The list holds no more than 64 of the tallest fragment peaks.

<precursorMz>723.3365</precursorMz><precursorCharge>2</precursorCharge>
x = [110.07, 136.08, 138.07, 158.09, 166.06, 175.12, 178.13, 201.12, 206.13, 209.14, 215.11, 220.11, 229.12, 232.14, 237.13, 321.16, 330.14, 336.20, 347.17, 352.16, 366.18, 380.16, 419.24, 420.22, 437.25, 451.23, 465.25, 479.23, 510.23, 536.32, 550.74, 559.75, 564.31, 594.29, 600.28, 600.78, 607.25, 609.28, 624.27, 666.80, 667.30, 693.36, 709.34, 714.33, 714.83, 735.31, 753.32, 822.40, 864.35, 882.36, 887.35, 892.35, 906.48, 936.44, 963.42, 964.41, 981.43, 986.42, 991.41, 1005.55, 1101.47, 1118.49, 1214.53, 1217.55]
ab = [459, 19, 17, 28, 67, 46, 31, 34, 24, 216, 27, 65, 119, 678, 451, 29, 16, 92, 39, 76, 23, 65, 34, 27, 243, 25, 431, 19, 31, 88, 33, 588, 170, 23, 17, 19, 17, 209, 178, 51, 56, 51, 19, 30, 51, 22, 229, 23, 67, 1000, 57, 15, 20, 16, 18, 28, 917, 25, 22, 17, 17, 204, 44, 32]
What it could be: {"LDVHVEENYDGR": "secure"}
Modified residues: none
Molecular formula: C61H92N18O23
Calculated monoisotopic mass: 1444.6583 Da
Explained intensity: 93%
Cleavages seen: 11 of 11
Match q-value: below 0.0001
Neutral mass: 1444.658 Da
Order taken from the database: none
Fragment ions: 110.07 immonium H, 136.08 immonium Y, 158.09 y1-NH3, 175.12 y1, 201.12 a2, 209.14 internal VH-CO, 215.11 y2-NH3, 229.12 b2, 232.14 y2, 237.13 internal VH, 330.14 y3-NH3, 336.20 internal VHV, 347.17 y3, 352.16 internal DVH, 366.18 internal HVE, 437.25 a4, 451.23 internal DVHV, 465.25 b4, 510.23 y4, 536.32 a5, 550.74 y9-H2O++, 559.75 y9++, 564.31 b5, 600.28 y10-H2O++, 600.78 y10-H2O++ isotope, 607.25 y5-NH3, 609.28 y10++, 624.27 y5, 666.80 y11++, 667.30 y11++ isotope, 693.36 b6, 714.33 precursor-H2O++, 714.83 precursor-NH3++, 735.31 y6-H2O, 753.32 y6, 822.40 b7, 864.35 y7-H2O, 882.36 y7, 936.44 b8, 963.42 y8-H2O, 964.41 y8-NH3, 981.43 y8, 1101.47 y9-NH3, 1118.49 y9, 1214.53 b10, 1217.55 y10

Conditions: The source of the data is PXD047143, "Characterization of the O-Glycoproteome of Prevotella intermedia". Material from Prevotella intermedia ATCC 25611 = DSM 20706 was analysed. Sample details: strain: ATCC 25611. The digestion used trypsin. The mass spectrometer was Orbitrap Fusion Lumos.